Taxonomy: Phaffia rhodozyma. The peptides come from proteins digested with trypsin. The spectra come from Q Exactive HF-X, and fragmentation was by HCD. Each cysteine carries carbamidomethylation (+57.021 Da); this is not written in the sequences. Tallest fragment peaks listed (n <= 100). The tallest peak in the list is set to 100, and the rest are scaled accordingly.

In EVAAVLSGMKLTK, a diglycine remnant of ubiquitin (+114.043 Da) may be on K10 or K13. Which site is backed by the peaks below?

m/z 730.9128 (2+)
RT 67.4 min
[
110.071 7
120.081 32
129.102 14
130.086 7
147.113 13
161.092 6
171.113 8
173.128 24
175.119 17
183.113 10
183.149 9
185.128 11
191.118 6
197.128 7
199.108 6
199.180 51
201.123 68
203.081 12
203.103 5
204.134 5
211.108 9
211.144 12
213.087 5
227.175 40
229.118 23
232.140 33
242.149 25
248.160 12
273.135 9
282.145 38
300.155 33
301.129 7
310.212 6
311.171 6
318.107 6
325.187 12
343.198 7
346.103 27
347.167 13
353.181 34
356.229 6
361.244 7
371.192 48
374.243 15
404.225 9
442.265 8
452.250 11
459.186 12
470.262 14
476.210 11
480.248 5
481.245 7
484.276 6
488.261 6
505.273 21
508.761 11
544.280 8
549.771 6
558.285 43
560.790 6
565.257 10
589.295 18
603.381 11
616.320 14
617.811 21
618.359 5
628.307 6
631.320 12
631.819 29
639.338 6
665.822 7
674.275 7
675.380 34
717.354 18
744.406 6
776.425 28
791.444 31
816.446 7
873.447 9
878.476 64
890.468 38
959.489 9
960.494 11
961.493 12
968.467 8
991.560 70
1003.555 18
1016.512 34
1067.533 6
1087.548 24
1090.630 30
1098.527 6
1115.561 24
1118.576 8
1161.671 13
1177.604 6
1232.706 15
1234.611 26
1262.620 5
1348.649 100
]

Assigned site K10: EVAAVLSGMK(gg)LTK. The fragment evidence, y1 at 147.113, y2 at 248.160 and y3 at 361.244, agrees with K10 but not with K13.

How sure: 99%
Peak labels:
ion	m/z
y1-H2O	129.102
y1-NH3	130.086
y1	147.113
a2	201.123
b2-H2O	211.108
b2	229.118
internal VAA	242.149
y2	248.160
b3-H2O	282.145
b3	300.155
a4	343.198
b4-H2O	353.181
y3	361.244
b4	371.192
a5	442.265
b5-H2O	452.250
b5	470.262
y4	603.381
y6	791.444
y7	878.476
y8	991.560
y9	1090.630
y10	1161.671
y11	1232.706